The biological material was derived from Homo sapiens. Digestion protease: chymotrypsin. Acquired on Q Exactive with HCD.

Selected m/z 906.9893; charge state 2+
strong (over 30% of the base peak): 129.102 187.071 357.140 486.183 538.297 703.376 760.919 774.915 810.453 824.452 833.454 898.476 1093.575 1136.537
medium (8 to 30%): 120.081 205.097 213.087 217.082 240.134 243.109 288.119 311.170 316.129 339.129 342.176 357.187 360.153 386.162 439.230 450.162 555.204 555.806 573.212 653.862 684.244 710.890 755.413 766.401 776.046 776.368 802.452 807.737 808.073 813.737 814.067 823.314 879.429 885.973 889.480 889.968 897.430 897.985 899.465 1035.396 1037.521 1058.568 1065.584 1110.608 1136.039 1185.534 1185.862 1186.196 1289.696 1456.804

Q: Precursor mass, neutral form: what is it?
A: Evaluating 2 × (m/z − 1.00728) gives 1811.964 Da.

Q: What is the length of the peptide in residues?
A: A total of 15 residues.

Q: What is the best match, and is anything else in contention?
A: ARERLEQQVPVNQVF (99%)

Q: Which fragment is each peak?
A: 898.476 p-NH3++; 1093.575 b9-NH3; 774.915 b13++; 824.452 b14++; 703.376 y6; 538.297 internal PVNQV; 1110.608 b9; 439.230 internal PVNQ; 755.413 b6; 710.890 b12++; 897.985 p-H2O++; 766.401 b13-NH3++; 120.081 Imm-F; 342.176 internal VNQ; 311.170 internal PVN; 1289.696 b11-NH3; 555.806 b9++; 1456.804 y12; 357.187 b3; 802.452 y7; 653.862 b11++; 1058.568 y9

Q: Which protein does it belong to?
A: Large ribosomal subunit protein uL3 (RPL3, P39023), residues 197 to 211.